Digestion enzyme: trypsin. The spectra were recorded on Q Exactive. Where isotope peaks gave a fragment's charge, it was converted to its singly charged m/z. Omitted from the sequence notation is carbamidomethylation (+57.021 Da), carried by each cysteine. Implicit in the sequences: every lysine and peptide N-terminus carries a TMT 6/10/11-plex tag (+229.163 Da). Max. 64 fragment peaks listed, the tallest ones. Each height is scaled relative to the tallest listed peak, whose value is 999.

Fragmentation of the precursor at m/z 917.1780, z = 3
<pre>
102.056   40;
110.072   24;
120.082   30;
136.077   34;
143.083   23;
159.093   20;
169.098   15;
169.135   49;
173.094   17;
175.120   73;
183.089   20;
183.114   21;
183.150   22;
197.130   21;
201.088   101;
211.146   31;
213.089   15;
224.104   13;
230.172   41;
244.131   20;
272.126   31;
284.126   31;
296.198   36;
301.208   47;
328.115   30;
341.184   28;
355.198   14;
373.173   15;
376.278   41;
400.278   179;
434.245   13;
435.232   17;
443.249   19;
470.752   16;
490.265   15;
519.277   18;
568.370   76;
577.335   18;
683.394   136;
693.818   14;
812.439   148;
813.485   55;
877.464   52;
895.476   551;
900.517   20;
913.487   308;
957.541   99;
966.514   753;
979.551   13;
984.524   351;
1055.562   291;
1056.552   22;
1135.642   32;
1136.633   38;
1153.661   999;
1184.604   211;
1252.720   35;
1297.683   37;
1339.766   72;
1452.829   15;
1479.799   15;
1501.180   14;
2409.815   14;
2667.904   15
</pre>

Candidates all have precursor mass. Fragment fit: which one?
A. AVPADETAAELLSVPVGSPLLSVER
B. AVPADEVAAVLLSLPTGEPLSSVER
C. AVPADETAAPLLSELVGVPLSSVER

Chosen: A (AVPADETAAELLSVPVGSPLLSVER).

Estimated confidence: 99%
Peak identities:
175.120  y1 +R
490.265  y4 +SVE
813.485  y7 +PLL
900.517  y8 +S
957.541  y9 +G
1153.661  y11 +PV
577.335  y11^2
1252.720  y12 +V
1339.766  y13 +S
301.208  b1 +A
400.278  b2 +V
568.370  b4 +PA
683.394  b5 +D
812.439  b6 +E
913.487  b7 +T
984.524  b8 +A
1055.562  b9 +A
1184.604  b10 +E
1297.683  b11 +L
1135.642  y11-H2O
1136.633  y11-NH3
895.476  b7-H2O
966.514  b8-H2O
1479.799  b13-H2O
143.083  internal AA
169.098  internal PA
169.135  internal VP-CO
173.094  internal TA
183.150  internal PL-CO
197.130  internal VP
201.088  internal AE
211.146  internal PL
244.131  internal TAA
272.126  internal AAE
284.126  internal PAD
296.198  internal VPV
341.184  internal PVGS
355.198  internal GSPL
373.173  internal ETAA
443.249  internal ELLS
102.056  imm(E)
230.172  intact tag